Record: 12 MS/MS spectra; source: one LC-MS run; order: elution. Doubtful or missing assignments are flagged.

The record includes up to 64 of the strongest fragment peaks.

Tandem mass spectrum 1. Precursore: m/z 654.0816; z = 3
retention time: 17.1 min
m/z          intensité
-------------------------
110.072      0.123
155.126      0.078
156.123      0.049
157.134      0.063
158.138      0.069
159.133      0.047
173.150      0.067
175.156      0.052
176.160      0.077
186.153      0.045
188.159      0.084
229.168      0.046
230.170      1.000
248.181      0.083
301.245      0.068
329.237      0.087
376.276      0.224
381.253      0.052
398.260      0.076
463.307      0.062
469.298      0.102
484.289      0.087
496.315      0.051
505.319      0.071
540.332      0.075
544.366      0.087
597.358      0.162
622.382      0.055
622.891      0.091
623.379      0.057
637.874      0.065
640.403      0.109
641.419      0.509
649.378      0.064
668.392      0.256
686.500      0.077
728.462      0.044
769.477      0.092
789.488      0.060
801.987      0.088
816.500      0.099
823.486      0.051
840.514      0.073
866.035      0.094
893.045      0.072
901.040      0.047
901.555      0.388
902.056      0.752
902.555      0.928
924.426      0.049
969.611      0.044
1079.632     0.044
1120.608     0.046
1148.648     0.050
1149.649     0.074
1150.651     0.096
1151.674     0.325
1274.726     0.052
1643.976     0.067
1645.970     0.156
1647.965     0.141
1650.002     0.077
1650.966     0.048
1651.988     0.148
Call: (+229.16)-VK(+229.16)GPEK(+229.16)EEK(+229.16) (90%)
Mods: a TMT 6/10/11-plex tag on the N-terminus, a TMT 6/10/11-plex tag on K2, a TMT 6/10/11-plex tag on K6 and a TMT 6/10/11-plex tag on K9
Theoretical neutral mass: 1959.2176 Da
Precursor neutral mass: 1959.223 Da
Peak assignments: intact tag = 230.170, y1 = 376.276, y8²⁺ = 816.500, b1 = 329.237, b2 = 686.500, y2 = 505.319, a1 = 301.245, y7²⁺ = 637.874, y7 = 1274.726, y4²⁺ = 496.315, b5 = 969.611, b7²⁺ = 728.462

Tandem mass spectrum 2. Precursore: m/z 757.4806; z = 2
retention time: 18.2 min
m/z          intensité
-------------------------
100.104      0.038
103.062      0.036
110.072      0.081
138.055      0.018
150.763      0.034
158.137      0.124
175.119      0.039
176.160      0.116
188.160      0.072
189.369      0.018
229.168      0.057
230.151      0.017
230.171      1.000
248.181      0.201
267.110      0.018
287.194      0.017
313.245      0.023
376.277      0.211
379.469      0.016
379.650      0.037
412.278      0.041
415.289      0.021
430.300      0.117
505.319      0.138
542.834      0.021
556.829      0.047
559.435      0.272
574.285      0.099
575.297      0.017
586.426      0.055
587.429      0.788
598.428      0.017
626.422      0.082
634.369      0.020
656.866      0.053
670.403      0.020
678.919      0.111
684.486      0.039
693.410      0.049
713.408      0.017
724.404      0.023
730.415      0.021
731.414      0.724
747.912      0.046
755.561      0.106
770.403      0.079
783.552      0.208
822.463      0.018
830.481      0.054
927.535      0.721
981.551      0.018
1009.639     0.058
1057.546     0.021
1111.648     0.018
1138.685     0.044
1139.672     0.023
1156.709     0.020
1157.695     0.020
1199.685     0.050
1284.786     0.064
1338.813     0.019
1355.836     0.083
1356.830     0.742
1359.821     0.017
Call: (+229.16)-K(+229.16)PVPEEK(+229.16) (99%)
Mods: a TMT 6/10/11-plex tag on the N-terminus, a TMT 6/10/11-plex tag on K1 and a TMT 6/10/11-plex tag on K7
Theoretical neutral mass: 1512.9484 Da
Precursor neutral mass: 1512.947 Da
Peak assignments: intact tag = 230.171, b1 = 587.429, y4 = 731.414, y6 = 927.535, a1 = 559.435, y1 = 376.277, b3 = 783.552, y2 = 505.319, a3 = 755.561, b5 = 1009.639, y5 = 830.481, b6 = 1138.685, b2 = 684.486, y3 = 634.369, y4-H2O = 713.408

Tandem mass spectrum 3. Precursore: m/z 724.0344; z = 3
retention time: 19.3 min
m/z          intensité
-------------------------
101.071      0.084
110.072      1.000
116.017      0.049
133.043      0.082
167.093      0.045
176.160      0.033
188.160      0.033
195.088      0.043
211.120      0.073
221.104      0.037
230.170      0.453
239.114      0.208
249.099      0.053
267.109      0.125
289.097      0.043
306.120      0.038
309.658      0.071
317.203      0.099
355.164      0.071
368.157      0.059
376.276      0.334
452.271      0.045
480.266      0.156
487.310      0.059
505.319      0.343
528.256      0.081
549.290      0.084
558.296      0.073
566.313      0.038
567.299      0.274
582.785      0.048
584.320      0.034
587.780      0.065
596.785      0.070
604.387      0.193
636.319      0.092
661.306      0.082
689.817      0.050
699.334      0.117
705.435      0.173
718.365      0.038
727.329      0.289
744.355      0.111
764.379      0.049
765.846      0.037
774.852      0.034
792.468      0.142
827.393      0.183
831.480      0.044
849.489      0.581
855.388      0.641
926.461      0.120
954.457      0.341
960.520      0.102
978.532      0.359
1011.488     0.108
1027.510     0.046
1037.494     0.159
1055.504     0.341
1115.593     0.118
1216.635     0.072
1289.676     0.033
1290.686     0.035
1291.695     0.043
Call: (+229.16)-SYSC(+57.02)QVTHEGSTVEK(+229.16) (99%)
Mods: a TMT 6/10/11-plex tag on the N-terminus, carbamidomethylation on C4 and a TMT 6/10/11-plex tag on K15
Theoretical neutral mass: 2169.0778 Da
Precursor neutral mass: 2169.081 Da
Peak assignments: immonium H = 110.072, b5 = 855.388, y6 = 849.489, intact tag = 230.170, y7 = 978.532, y2 = 505.319, b6 = 954.457, b7 = 1055.504, y1 = 376.276, b4 = 727.329, b3 = 567.299, int TH = 239.114, y3 = 604.387, a5 = 827.393, y4 = 705.435, b7-H2O = 1037.494, b2 = 480.266, y5 = 792.468, int HE = 267.109, a6 = 926.461, y8 = 1115.593, a4 = 699.334, y7-H2O = 960.520, b1 = 317.203, immonium Q = 101.071, b3-H2O = 549.290, b9²⁺ = 661.306, immonium C(cam) = 133.043, y8²⁺ = 558.296, int TH-CO = 211.120, y9 = 1216.635, b8²⁺ = 596.785, b8-H2O²⁺ = 587.780, y2-H2O = 487.310, int THE = 368.157, int HE-H2O = 249.099, b10²⁺ = 689.817, a7 = 1027.510, a2 = 452.271, y6-H2O = 831.480, int C(+57.02)Q = 289.097, prec-NH3³⁺ = 718.365, int TH-H2O = 221.104, b12-H2O²⁺ = 774.852

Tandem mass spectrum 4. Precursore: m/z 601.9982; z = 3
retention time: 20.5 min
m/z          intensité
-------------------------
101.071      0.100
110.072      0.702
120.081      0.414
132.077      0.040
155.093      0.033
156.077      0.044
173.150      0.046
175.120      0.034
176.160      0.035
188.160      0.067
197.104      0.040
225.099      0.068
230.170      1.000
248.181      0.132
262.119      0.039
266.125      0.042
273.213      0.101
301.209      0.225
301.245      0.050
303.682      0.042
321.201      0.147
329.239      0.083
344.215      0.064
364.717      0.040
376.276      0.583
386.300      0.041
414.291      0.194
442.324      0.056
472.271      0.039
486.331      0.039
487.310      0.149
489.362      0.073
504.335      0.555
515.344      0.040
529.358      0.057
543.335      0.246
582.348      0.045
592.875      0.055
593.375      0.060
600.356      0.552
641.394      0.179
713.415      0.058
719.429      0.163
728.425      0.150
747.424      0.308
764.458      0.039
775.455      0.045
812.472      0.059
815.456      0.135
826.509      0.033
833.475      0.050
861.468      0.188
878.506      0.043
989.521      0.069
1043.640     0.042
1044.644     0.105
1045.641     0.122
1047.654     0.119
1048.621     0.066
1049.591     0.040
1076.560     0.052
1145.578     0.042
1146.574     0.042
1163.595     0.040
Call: (+229.16)-AIEGFNQSSHQK(+229.16) (99%)
Mods: a TMT 6/10/11-plex tag on the N-terminus and a TMT 6/10/11-plex tag on K12
Theoretical neutral mass: 1802.9681 Da
Precursor neutral mass: 1802.973 Da
Peak assignments: intact tag = 230.170, immonium H = 110.072, y1 = 376.276, y2 = 504.335, b4 = 600.356, immonium F = 120.081, b5 = 747.424, b3 = 543.335, b1 = 301.209, b2 = 414.291, b6 = 861.468, y3 = 641.394, a5 = 719.429, y4 = 728.425, y2-NH3 = 487.310, y3²⁺ = 321.201, y5 = 815.456, a1 = 273.213, immonium Q = 101.071, b7 = 989.521, int SH = 225.099, b8 = 1076.560, a6 = 833.475, b4-H2O = 582.348, b9-NH3 = 1146.574, b9-H2O = 1145.578, int HQ = 266.125, a2 = 386.300, a3 = 515.344, int SH-CO = 197.104, b9 = 1163.595, y4²⁺ = 364.717, int FN = 262.119

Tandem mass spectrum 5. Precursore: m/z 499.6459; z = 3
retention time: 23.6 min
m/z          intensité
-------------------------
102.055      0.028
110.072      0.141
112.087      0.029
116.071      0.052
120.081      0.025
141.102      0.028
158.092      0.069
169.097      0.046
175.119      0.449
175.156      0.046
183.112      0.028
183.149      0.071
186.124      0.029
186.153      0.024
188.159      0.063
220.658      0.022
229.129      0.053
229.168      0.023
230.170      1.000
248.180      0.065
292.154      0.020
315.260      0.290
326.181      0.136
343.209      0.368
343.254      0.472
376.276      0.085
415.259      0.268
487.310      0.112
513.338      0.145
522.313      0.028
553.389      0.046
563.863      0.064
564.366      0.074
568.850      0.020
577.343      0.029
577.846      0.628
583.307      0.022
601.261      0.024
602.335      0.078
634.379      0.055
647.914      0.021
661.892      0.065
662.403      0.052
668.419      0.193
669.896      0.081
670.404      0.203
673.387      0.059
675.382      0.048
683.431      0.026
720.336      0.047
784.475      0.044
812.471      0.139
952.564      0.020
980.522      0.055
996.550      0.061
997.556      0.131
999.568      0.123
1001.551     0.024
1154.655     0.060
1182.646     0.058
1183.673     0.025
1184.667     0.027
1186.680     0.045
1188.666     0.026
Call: (+229.16)-LPLDK(+229.16)EPAR (99%)
Mods: a TMT 6/10/11-plex tag on the N-terminus and a TMT 6/10/11-plex tag on K5
Theoretical neutral mass: 1495.9128 Da
Precursor neutral mass: 1495.916 Da
Peak assignments: intact tag = 230.170, y8²⁺ = 577.846, b1 = 343.254, y1 = 175.119, y3 = 343.209, a1 = 315.260, y5²⁺ = 415.259, b4 = 668.419, b5²⁺ = 513.338, y5-NH3 = 812.471, y3-NH3 = 326.181, int K(+229.16)E = 487.310, int DK(+229.16)E = 602.335, y1-NH3 = 158.092, y2-NH3 = 229.129, b3 = 553.389, int PA = 169.097, immonium R-NH3 = 112.087, immonium E = 102.055, int PA-CO = 141.102, int PLDK(+229.16) = 683.431, b6-H2O²⁺ = 568.850

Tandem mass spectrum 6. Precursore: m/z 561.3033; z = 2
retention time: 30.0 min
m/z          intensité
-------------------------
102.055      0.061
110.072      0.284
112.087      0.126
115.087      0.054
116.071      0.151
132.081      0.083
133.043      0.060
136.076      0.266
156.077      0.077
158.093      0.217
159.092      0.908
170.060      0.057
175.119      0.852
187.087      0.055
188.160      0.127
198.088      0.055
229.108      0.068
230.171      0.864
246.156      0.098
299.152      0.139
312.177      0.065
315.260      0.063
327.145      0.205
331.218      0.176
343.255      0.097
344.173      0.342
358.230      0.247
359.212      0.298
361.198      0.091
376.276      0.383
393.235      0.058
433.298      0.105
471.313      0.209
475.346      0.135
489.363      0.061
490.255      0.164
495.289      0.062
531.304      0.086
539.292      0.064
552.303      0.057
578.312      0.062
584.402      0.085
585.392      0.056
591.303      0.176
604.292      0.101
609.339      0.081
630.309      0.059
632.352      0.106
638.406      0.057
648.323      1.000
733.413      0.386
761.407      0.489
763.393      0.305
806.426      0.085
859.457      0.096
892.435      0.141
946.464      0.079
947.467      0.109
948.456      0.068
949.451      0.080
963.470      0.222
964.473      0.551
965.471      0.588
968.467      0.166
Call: (+229.16)-EMTGIWR (70%); alternatively (+229.16)-EMTGLWR (30%)
Leucine and isoleucine cannot be told apart here.
Precursor neutral mass: 1120.592 Da
Peak assignments (best match): b4 = 648.323, immonium W = 159.092, intact tag = 230.171, y1 = 175.119, b5 = 761.407, a5 = 733.413, y2-NH3 = 344.173, y6 = 763.393, b1 = 359.212, y1-NH3 = 158.093, b3 = 591.303, a1 = 331.218, b2 = 490.255, immonium R-NH3 = 112.087, y5 = 632.352, y2 = 361.198, y4 = 531.304, immonium E = 102.055, b4-H2O = 630.309, prec-H2O²⁺ = 552.303

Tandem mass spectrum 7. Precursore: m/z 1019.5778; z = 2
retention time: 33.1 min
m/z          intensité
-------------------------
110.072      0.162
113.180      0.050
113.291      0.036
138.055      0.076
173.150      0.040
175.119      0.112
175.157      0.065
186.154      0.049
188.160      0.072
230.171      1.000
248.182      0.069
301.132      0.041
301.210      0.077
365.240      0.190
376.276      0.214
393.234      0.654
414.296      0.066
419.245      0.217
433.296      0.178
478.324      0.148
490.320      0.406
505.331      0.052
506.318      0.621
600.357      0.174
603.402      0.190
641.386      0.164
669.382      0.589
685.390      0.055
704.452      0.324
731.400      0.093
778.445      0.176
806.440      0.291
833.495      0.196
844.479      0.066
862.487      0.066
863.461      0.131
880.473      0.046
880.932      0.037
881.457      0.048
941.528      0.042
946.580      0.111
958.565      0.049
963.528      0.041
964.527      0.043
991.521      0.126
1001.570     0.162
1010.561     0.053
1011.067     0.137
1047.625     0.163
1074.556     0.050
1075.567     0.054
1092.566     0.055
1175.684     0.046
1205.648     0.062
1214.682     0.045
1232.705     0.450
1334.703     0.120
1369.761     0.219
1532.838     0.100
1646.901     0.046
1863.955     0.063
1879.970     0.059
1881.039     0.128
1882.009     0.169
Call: (+229.16)-YLYHGQTLETLGGK(+229.16) (99%)
Mods: a TMT 6/10/11-plex tag on the N-terminus and a TMT 6/10/11-plex tag on K14
Theoretical neutral mass: 2037.1301 Da
Precursor neutral mass: 2037.141 Da
Peak assignments: intact tag = 230.171, b1 = 393.234, b2 = 506.318, b3 = 669.382, y10 = 1232.705, y3 = 490.320, y5 = 704.452, b4 = 806.440, y11 = 1369.761, y1 = 376.276, y6 = 833.495, y4 = 603.402, a1 = 365.240, y2 = 433.296, a4 = 778.445, a3 = 641.386, y8 = 1047.625, immonium H = 110.072, a2 = 478.324, prec-NH3²⁺ = 1011.067, b5 = 863.461, b6 = 991.521, b9 = 1334.703, y7 = 946.580, y12 = 1532.838, b8 = 1205.648, y11²⁺ = 685.390, b7 = 1092.566, b7-H2O iso1 = 1075.567, prec-H2O²⁺ = 1010.561, b7-H2O = 1074.556, y9 = 1175.684, y10-H2O = 1214.682, a6 iso1 = 964.527, a6 = 963.528, int YH = 301.132

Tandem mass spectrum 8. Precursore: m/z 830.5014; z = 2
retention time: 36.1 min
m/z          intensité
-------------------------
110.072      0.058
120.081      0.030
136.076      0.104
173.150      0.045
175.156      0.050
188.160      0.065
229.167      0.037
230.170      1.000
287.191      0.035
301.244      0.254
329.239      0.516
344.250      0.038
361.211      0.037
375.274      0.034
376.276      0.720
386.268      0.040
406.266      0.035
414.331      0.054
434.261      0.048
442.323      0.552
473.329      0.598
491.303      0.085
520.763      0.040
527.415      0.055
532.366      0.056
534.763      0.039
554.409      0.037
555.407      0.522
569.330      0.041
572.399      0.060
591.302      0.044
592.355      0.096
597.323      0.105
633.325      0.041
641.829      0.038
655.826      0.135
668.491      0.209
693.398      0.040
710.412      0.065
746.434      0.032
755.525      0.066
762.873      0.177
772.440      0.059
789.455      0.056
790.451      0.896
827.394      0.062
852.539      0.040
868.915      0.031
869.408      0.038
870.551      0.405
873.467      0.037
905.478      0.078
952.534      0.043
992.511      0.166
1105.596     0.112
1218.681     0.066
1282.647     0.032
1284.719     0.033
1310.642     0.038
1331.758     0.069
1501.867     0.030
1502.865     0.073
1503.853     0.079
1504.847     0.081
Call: (+229.16)-VLLISDPTTDK(+229.16) (99%)
Mods: a TMT 6/10/11-plex tag on the N-terminus and a TMT 6/10/11-plex tag on K11
Theoretical neutral mass: 1658.9860 Da
Precursor neutral mass: 1658.988 Da
Peak assignments: intact tag = 230.170, y5 = 790.451, y1 = 376.276, b2 = 442.323, b3 = 555.407, b1 = 329.239, b6 = 870.551, a1 = 301.244, b4 = 668.491, y7 = 992.511, y8 = 1105.596, y3 = 592.355, y2 = 491.303, y6 = 905.478, y10 = 1331.758, b5 = 755.525, y9 = 1218.681, y5-H2O = 772.440, a3 = 527.415, a2 = 414.331, y4 = 693.398, b6-H2O = 852.539, b10 = 1284.719
Likely co-fragmented peptide: (+229.16)-GFYIYQEGVK(+229.16) (2+), giving b2 = 434.261, y3 = 532.366, b3 = 597.323, b4 = 710.412, b5 = 873.467, y6 = 952.534

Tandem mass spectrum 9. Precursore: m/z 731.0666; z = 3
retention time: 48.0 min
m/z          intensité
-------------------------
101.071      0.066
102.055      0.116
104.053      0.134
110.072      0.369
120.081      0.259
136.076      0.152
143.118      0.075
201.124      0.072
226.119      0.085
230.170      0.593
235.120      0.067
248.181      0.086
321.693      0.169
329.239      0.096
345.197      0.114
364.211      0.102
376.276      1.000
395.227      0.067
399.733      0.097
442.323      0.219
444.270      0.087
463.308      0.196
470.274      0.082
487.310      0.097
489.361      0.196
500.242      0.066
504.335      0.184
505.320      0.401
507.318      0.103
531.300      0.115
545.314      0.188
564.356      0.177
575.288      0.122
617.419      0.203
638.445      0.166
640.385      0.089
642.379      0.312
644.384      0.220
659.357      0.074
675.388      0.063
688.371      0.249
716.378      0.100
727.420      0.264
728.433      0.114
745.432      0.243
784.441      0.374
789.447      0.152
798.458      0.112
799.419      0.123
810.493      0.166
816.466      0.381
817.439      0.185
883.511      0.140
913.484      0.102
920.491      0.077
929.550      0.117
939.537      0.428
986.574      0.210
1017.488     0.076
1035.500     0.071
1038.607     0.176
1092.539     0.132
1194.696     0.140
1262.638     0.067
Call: (+229.16)-DVTVTAIGIGDMFHEK(+229.16) (99%)
Mods: a TMT 6/10/11-plex tag on the N-terminus and a TMT 6/10/11-plex tag on K16
Theoretical neutral mass: 2190.1760 Da
Precursor neutral mass: 2190.178 Da
Peak assignments: y1 = 376.276, intact tag = 230.170, y2 = 505.320, b6 = 816.466, immonium H = 110.072, y3 = 642.379, b5-H2O = 727.420, immonium F = 120.081, y10²⁺ = 688.371, b5 = 745.432, b4 = 644.384, b8 = 986.574, b3 = 545.314, y3²⁺ = 321.693, y4 = 789.447, immonium M = 104.053, y7 = 1092.539, b7 = 929.550, immonium E = 102.055, b1 = 345.197, b6-H2O = 798.458, y2-H2O = 487.310, b2 = 444.270, y5 = 920.491, int VT = 201.124, y4²⁺ = 395.227, y9 = 1262.638

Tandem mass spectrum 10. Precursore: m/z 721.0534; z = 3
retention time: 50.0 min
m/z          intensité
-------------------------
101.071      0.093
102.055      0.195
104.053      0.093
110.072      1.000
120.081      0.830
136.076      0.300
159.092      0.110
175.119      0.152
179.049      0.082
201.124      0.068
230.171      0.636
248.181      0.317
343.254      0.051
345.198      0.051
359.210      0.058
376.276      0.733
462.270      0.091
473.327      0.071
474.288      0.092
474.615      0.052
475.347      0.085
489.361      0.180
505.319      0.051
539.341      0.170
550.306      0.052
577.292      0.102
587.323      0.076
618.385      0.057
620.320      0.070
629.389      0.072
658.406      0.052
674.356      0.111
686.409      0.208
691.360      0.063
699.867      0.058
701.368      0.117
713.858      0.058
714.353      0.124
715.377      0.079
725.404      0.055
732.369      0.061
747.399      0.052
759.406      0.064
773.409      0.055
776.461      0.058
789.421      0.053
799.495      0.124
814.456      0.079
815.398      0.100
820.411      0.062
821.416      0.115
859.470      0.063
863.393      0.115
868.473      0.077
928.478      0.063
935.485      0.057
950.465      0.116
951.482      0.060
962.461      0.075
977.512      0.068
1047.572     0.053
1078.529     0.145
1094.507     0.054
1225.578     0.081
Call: (+229.16)-DELSFEQFHLFYK(+229.16) (99%)
Mods: a TMT 6/10/11-plex tag on the N-terminus and a TMT 6/10/11-plex tag on K13
Theoretical neutral mass: 2160.1297 Da
Precursor neutral mass: 2160.138 Da
Peak assignments: immonium H = 110.072, immonium F = 120.081, y1 = 376.276, intact tag = 230.171, immonium Y = 136.076, y3 = 686.409, immonium E = 102.055, y2 = 539.341, b7 = 1078.529, y4 = 799.495, b6 = 950.465, b5 = 821.416, b4 = 674.356, immonium Q = 101.071, prec-NH3³⁺ = 715.377, b3 = 587.323, int LS = 201.124, b1 = 345.198

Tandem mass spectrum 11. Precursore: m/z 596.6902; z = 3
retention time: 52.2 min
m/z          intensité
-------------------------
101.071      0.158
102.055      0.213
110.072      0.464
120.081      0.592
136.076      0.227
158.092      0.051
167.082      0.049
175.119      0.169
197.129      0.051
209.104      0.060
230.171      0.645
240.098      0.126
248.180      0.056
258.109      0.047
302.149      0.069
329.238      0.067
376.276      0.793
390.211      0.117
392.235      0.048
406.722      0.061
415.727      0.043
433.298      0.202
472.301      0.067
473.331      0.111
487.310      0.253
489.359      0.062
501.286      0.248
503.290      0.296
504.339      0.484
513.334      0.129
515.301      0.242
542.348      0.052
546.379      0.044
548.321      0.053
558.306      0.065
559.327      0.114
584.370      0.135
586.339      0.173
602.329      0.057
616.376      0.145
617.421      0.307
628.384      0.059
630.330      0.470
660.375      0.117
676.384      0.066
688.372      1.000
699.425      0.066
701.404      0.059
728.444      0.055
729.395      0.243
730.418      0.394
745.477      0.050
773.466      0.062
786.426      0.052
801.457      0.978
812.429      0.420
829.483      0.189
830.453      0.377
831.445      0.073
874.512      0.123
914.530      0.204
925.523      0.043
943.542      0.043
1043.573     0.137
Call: (+229.16)-ELSELIEQLQK(+229.16) (99%)
Mods: a TMT 6/10/11-plex tag on the N-terminus and a TMT 6/10/11-plex tag on K11
Theoretical neutral mass: 1787.0446 Da
Precursor neutral mass: 1787.049 Da
Peak assignments: b4 = 688.372, b5 = 801.457, y1 = 376.276, intact tag = 230.171, y2 = 504.339, y3 = 617.421, y2-NH3 = 487.310, immonium E = 102.055, b6 = 914.530, immonium Q = 101.071, b7 = 1043.573, y5 = 874.512, a4 = 660.375, b3 = 559.327, b2 = 472.301, a5 = 773.466, y4-NH3 = 728.444, y4 = 745.477

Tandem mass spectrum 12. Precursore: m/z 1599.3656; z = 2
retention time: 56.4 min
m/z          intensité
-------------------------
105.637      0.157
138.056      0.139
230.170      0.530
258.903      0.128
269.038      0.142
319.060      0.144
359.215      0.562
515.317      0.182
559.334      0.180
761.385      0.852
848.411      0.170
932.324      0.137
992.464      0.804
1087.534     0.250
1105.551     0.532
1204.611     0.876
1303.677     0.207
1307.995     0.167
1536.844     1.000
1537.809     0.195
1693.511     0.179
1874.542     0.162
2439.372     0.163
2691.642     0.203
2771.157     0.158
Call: (+229.16)-EVTSDSGSIVVSGLTPGVEYVYTIQVLR (90%)
Mods: a TMT 6/10/11-plex tag on the N-terminus
Theoretical neutral mass: 3196.7070 Da
Precursor neutral mass: 3196.717 Da
Peak assignments: y13 = 1536.844, b10 = 1204.611, b5 = 761.385, b8 = 992.464, b1 = 359.215, b9 = 1105.551, intact tag = 230.170, b9-H2O = 1087.534, b11 = 1303.677, y4 = 515.317, b3 = 559.334, b6 = 848.411

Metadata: The sample was obtained from Homo sapiens. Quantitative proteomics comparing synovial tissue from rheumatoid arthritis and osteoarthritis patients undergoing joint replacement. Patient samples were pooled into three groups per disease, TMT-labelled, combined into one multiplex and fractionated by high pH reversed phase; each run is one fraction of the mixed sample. Protease for the digest: trypsin. The instrument was Q Exactive, and the fragmentation method was HCD.